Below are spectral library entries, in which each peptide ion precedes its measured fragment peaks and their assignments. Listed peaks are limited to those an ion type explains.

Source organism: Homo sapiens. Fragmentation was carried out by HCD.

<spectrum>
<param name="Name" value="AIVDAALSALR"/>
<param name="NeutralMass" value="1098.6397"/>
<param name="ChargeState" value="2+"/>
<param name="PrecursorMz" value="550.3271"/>
<mz>157.134 158.093 175.119 183.113 185.129 187.073 187.108 201.124 215.103 254.150 256.165 258.109 271.176 272.160 284.198 286.140 288.203 342.213 343.199 357.176 359.241 371.193 399.223 429.247 446.273 559.357 630.394 701.431 798.444 799.434 816.459 897.510 915.527</mz>
<intensity>999 38 202 21 562 40 60 63 137 34 24 113 47 22 21 97 42 25 25 51 61 53 29 29 218 230 252 450 25 22 530 23 486</intensity>
<annotation>"a2" "y1-NH3" "y1" "internal-LS-H2O" "b2" "internal-DA" "internal-VD-CO" "internal-LS" "internal-VD" "internal-ALS-H2O" "internal-AAL" "internal-DAA" "y2-NH3" "internal-ALS" "b3" "internal-VDA" "y2" "y3-NH3" "internal-AALS" "internal-VDAA" "y3" "internal-DAAL" "b4" "y4-NH3" "y4" "y5" "y6" "y7" "y8-H2O" "y8-NH3" "y8" "y9-H2O" "y9"</annotation>
</spectrum>
Posterior probability: 0.99

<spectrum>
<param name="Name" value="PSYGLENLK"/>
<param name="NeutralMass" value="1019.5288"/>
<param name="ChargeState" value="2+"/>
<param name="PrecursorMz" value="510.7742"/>
<mz>129.103 130.087 136.076 147.114 157.098 167.082 185.093 260.198 330.147 357.216 374.242 405.177 503.286 673.390 818.439 836.454 923.488</mz>
<intensity>106 97 178 154 260 45 224 27 33 31 105 26 89 338 30 999 539</intensity>
<annotation>"y1-H2O" "y1-NH3" "imm Y" "y1" "a2" "b2-H2O" "b2" "y2" "b3-H2O" "y3-NH3" "y3" "b4" "y4" "y6" "y7-H2O" "y7" "y8"</annotation>
</spectrum>
Posterior probability: 0.99

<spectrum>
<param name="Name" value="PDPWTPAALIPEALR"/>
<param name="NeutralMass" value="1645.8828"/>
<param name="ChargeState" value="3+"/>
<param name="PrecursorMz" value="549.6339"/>
<mz>159.091 169.097 175.119 185.092 185.128 199.108 213.086 227.102 240.134 256.146 284.139 293.171 298.139 310.138 342.215 353.218 359.239 367.176 385.187 411.225 468.221 488.283 496.219 567.328 568.308 579.255 585.334 597.265 624.313 698.419 747.344 765.356 808.399 811.503 818.382 836.392 882.543 921.480 931.463 949.477 953.582 1050.628</mz>
<intensity>49 22 64 14 15 26 28 34 52 14 31 206 51 12 16 38 112 50 55 17 19 73 30 16 46 80 999 108 28 86 20 64 15 45 51 155 30 17 36 98 13 12</intensity>
<annotation>"imm W" "internal-PA" "y1" "a2" "internal-AL" "internal-TP" "b2" "internal-PE" "internal-PAA" "internal-PW-CO" "internal-PW" "y5^2" "internal-PEA" "b3" "y3-NH3" "internal-PAAL" "y3" "internal-PWT-H2O" "internal-PWT" "internal-IPEA" "a4" "y4" "b4" "y5-H2O" "y5-NH3" "b5-H2O" "y5" "b5" "internal-PWTPAA" "y6" "b7-H2O" "b7" "a8" "y7" "b8-H2O" "b8" "y8" "a9" "b9-H2O" "b9" "y9" "y10"</annotation>
</spectrum>
Posterior probability: 0.99

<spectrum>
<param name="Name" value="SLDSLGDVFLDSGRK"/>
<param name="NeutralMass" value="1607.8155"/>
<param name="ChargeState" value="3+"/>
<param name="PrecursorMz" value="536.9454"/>
<mz>120.081 129.103 130.087 147.113 173.129 201.123 203.066 286.139 298.140 316.150 373.171 411.727 447.267 461.258 547.287 562.294 603.830 647.342 675.380 695.850 704.858 822.446 1093.563</mz>
<intensity>148 167 74 182 999 252 65 42 57 69 49 67 131 47 190 165 108 111 131 53 238 251 117</intensity>
<annotation>"imm F" "y1-H2O" "y1-NH3" "y1" "a2" "b2" "internal-DS" "internal-LGD" "b3-H2O" "b3" "internal-DSLG" "y7^2" "y4" "y8^2" "y10^2" "y5" "y11^2" "y12^2" "y6" "y13-H2O^2" "y13^2" "y7" "y10"</annotation>
</spectrum>
Posterior probability: 0.99